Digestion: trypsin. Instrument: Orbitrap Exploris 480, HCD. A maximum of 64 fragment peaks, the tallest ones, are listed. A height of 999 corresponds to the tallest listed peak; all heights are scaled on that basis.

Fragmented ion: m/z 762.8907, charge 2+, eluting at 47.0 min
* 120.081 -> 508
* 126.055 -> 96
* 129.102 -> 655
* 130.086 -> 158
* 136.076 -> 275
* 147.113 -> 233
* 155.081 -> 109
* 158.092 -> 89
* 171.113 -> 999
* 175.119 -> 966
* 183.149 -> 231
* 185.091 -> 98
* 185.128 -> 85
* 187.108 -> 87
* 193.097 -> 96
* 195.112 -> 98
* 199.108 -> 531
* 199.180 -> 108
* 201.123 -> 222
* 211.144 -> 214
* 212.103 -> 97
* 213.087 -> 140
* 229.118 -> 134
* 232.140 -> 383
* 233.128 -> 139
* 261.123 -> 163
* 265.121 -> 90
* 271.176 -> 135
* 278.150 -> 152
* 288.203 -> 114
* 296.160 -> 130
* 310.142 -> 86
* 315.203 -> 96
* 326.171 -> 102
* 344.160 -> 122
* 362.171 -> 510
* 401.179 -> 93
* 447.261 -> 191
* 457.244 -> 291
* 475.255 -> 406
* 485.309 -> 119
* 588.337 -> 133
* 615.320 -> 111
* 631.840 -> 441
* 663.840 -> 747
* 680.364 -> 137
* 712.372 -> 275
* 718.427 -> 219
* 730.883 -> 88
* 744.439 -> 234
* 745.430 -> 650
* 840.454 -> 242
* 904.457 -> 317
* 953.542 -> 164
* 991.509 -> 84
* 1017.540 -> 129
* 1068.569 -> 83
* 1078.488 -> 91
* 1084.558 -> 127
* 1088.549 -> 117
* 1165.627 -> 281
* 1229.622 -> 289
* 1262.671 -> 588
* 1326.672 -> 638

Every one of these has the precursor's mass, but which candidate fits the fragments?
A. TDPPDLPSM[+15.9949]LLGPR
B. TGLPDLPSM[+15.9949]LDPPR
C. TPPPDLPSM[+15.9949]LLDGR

Option C. Count the b and y ions that match: 2 for A, 2 for B and 10 for C.

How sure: 99%
What each peak is: {"158.092": "y1-NH3", "171.113": "a2", "175.119": "y1", "199.108": "b2", "232.140": "y2", "278.150": "b3-H2O", "296.160": "b3", "310.142": "int. PPD", "326.171": "int. PDL", "631.840": "y12-CH4SO++", "663.840": "y12++", "680.364": "y13-CH4SO++", "712.372": "y13++", "840.454": "y8-CH4SO", "904.457": "y8", "953.542": "y9-CH4SO", "1017.540": "y9", "1068.569": "y10-CH4SO", "1165.627": "y11-CH4SO", "1229.622": "y11", "1262.671": "y12-CH4SO", "1326.672": "y12"}